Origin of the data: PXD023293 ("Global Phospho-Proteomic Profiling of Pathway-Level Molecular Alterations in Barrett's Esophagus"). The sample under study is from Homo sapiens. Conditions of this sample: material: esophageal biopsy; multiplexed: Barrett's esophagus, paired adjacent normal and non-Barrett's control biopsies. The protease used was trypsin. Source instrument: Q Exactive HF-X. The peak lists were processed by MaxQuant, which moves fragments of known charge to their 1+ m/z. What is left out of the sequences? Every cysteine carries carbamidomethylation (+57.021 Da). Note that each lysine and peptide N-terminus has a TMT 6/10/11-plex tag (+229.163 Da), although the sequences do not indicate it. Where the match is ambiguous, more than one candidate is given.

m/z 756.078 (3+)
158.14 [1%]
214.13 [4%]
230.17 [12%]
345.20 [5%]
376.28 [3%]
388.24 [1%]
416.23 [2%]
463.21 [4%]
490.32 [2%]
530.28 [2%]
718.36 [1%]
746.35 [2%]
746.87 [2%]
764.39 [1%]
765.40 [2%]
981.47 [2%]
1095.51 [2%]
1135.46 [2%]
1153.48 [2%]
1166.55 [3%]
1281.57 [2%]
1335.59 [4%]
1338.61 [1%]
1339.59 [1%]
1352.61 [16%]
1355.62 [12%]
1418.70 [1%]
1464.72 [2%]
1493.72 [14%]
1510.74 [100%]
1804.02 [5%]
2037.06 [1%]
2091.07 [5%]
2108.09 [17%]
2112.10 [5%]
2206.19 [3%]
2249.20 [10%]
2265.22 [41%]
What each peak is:
| m/z | ion |
|---|---|
| 230.17 | tag ion |
| 463.21 | y3 |
| 1418.70 | y10 |
| 1804.02 | b11 |
Proposed peptide: SSSKPSNNAKDQCR 0.60
Neutral mass: 2265.212 Da